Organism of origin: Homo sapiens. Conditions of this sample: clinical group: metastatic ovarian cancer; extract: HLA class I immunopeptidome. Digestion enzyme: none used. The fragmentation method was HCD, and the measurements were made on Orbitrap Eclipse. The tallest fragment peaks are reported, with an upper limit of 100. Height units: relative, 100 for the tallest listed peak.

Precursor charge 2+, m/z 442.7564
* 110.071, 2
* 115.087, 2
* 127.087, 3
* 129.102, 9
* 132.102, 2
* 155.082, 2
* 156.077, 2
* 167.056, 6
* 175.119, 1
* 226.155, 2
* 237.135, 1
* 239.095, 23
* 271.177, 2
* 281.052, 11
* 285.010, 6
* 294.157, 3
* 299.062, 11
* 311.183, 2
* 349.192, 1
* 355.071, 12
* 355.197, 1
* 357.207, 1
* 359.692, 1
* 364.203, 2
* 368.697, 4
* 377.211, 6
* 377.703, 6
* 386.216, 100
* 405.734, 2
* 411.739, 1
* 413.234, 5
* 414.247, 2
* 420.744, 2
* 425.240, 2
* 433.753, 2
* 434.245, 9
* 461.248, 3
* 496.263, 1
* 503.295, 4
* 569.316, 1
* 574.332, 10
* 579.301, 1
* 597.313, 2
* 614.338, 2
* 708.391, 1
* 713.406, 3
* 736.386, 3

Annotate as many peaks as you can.
132.102	y1
503.295	y5
574.332	y6
414.247	y8++
155.082	b2
311.183	b3
496.263	b6
597.313	b7
377.211	b8++
271.177	y2-NH3
713.406	y7-NH3
357.207	y7-NH3++
405.734	y8-NH3++
294.157	b3-NH3
579.301	b7-H2O
736.386	b8-NH3
368.697	b8-NH3++
127.087	a2
569.316	a7
433.753	p-H2O++
434.245	p-NH3++

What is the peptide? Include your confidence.
GPRAGGTRL - near certain

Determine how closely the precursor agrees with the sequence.
Taking 442.7567 as the calculated m/z, the error equals -0.6 ppm.

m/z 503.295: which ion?
At m/z 503.295: y5, corresponding to the last 5 residues (GGTRL), charge 1+.

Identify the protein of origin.
Plexin-B1 (PLXNB1, O43157), residues 1172 to 1180.

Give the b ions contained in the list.
b2, b3, b6, b7 and b8.